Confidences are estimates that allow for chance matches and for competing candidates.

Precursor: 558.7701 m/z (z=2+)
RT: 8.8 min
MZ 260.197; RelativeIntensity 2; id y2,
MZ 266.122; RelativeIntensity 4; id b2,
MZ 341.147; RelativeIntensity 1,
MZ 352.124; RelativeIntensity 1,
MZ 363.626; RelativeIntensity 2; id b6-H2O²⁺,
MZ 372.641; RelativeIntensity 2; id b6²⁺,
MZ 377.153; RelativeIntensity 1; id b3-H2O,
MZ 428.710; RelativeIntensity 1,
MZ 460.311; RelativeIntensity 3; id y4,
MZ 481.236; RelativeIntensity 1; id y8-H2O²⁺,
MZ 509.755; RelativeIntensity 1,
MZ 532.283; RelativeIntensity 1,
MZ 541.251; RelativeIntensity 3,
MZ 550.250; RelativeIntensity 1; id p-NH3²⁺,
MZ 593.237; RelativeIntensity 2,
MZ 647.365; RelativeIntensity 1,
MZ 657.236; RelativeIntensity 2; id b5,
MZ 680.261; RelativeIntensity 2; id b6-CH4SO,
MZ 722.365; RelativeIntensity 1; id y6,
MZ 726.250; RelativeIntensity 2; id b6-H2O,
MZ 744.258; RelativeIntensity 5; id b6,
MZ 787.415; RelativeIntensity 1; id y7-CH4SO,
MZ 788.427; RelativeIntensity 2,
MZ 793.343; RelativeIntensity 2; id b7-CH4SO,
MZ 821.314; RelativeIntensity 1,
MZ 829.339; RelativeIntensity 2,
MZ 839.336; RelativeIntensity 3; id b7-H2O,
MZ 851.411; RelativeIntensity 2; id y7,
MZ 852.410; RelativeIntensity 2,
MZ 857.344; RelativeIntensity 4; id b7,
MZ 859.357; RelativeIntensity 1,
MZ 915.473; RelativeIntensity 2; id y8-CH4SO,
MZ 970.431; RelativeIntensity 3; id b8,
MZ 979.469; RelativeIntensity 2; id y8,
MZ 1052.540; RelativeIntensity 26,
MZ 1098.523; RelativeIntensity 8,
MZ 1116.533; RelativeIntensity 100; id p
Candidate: HQEM(ox)DSILK
How sure: 99%
Modified residues: oxidation on M4
Formula: C46H77N13O17S
Theoretical neutral mass: 1115.5281 Da
Mass error: -2.2 ppm
Share of listed intensity explained: 72%
Source protein: GPI ethanolamine phosphate transferase 2 (LAS21, P40367)
Taxon: Saccharomyces cerevisiae
Precursor neutral mass: 1115.526 Da

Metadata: Organism: Saccharomyces cerevisiae. Experimental condition: strain: BY4741; material: isolated vacuoles; genotype: wild type; time: stationary phase. The digest was prepared with trypsin.